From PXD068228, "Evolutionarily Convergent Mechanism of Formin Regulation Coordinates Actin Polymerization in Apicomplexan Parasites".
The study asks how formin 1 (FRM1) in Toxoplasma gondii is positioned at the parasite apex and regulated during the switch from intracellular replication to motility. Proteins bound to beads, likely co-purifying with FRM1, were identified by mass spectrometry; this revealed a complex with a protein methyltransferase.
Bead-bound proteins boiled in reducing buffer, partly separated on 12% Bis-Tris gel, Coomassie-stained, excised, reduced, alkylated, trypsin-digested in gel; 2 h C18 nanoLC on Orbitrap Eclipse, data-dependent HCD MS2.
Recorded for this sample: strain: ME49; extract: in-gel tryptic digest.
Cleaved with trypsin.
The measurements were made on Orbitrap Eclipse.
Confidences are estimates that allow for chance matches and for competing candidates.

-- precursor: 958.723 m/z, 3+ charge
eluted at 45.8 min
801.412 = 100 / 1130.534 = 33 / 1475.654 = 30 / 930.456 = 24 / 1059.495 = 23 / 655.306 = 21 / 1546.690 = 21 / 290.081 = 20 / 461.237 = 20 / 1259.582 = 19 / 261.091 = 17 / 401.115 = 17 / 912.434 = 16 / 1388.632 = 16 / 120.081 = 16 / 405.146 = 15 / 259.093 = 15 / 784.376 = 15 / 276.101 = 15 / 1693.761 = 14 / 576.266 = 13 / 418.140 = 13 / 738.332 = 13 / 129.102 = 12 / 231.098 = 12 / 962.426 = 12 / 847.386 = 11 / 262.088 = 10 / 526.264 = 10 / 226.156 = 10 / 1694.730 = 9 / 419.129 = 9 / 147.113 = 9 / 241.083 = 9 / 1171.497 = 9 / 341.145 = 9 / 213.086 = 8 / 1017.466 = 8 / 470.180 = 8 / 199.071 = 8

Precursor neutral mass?
Taking the proton mass 1.00728 off the m/z and then multiplying by 3 gives 2873.147 Da.

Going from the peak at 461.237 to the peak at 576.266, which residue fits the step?
The step is 115.029; aspartate (D) has residue mass 115.027 and matches it.

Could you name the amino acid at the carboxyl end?
Lysine [K].

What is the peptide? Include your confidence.
1. SGMEEC[Carbamidomethyl]EQTEFASEEAEEPKDNAEK	very strong, 99%

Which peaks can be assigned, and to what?
imm. F 120.081; y1-H2O 129.102; y1 147.113; TE-H2O internal 213.086; PK internal 226.156; TE internal 231.098; EE-H2O internal 241.083; EE internal 259.093; ME internal 261.091; EC[Carbamidomethyl]-CO internal 262.088; b3 276.101; EC[Carbamidomethyl] internal 290.081; b4 405.146; C[Carbamidomethyl]EQ internal 418.140; y4 461.237; PKDNA internal 526.264; y5 576.266; PKDNAE internal 655.306; y13++ 738.332; y7 801.412; y15++ 847.386; y8 930.456; y17++ 962.426; y9 1059.495; y10 1130.534; y11 1259.582; y12 1388.632; y13 1475.654; y14 1546.690; y15 1693.761

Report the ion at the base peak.
m/z 801.412 is due to y7, that is, the last 7 residues (PKDNAEK), charge 1+.

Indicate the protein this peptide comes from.
Endonuclease/exonuclease/phosphatase family protein (TGME49_249030, A0A125YSS0), residues 340 to 364.

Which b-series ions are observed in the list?
b3 and b4.

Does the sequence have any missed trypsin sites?
1 altogether: after K20.